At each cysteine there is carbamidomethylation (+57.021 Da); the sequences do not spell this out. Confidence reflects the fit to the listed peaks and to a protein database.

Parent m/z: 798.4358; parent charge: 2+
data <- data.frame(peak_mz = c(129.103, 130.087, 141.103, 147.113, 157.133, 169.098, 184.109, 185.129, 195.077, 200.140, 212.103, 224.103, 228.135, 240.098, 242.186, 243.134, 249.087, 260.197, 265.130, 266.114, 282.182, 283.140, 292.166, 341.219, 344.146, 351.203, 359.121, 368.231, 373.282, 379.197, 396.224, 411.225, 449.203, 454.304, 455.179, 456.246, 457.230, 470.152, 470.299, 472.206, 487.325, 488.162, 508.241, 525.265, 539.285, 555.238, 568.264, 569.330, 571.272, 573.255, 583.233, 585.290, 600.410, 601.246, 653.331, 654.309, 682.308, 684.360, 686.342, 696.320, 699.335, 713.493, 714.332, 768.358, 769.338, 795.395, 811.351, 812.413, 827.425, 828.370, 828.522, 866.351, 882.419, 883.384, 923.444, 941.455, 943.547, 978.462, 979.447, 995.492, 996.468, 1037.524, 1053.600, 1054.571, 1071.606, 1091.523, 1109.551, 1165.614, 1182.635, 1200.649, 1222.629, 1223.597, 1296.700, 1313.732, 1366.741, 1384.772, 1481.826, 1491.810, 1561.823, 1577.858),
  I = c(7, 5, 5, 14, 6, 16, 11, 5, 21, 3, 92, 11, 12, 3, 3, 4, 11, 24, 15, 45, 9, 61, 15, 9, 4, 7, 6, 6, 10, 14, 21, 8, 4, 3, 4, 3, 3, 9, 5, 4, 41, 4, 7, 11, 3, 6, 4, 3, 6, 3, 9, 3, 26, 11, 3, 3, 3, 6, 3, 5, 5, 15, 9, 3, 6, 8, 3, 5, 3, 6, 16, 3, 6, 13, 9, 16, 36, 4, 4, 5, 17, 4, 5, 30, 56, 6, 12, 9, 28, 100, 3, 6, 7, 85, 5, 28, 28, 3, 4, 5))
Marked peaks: y1 +K 147.113; y2 +L 260.197; y3 +I 373.282; y4 +N 487.325; y5 +I 600.410; y6 +I 713.493; y7 +D 828.522; y8 +D 943.547; y9 +Q 1071.606; y10 +E 1200.649; y11 +L 1313.732; y12 +A 1384.772; y13 +P 1481.826; b2 +NP 212.103; b3 +A 283.140; b4 +L 396.224; b5 +E 525.265; b6 +Q 653.331; b7 +D 768.358; b8 +D 883.384; b9 +I 996.468; b10 +I 1109.551; b11 +N 1223.597; y1-H2O 129.103; y1-NH3 130.087; y2-H2O 242.186; y4-NH3 470.299; y9-H2O 1053.600; y9-NH3 1054.571; y10-H2O 1182.635; y11-NH3 1296.700; b2-NH3 195.077; b3-H2O 265.130; b3-NH3 266.114; b4-NH3 379.197; b5-NH3 508.241; b8-NH3 866.351; b9-H2O 978.462; b9-NH3 979.447; a2 184.109; a4 368.231; int(PA-CO) 141.103; int(AL-CO) 157.133; int(PA) 169.098; int(AL) 185.129; int(IN-CO) 200.140; int(IN) 228.135; int(LE) 243.134; int(PAL) 282.182; int(IIN) 341.219; int(DDI) 344.146; int(QDD) 359.121; int(PALE) 411.225; int(IINI) 454.304; int(DIIN) 456.246; int(DDII) 457.230; int(QDDI) 472.206; int(EQDD) 488.162; int(PALEQ) 539.285; int(PALEQD) 654.309
Best candidate: NPALEQDDIINILK, probability 0.99
Chemical formula: C70H118N18O24 | Calculated monoisotopic mass: 1594.8566 Da | Protein: Nuclear pore complex protein Nup88 (LOC113502744, A0A7E5WHL4) | Protein positions: 438-451 | Organism: Trichoplusia ni

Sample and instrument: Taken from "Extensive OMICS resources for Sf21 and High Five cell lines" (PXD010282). Species listed for the study: Spodoptera frugiperda and Trichoplusia ni. Experimental condition: strain: High Five; material: cells; extract: tryptic peptides, high pH reversed-phase prefractionated; method: MaxQuant Andromeda peak list, HCD FTMS. The digesting enzyme was trypsin. Multiply charged fragments may be listed at their singly charged m/z, since the data were charge-deconvoluted.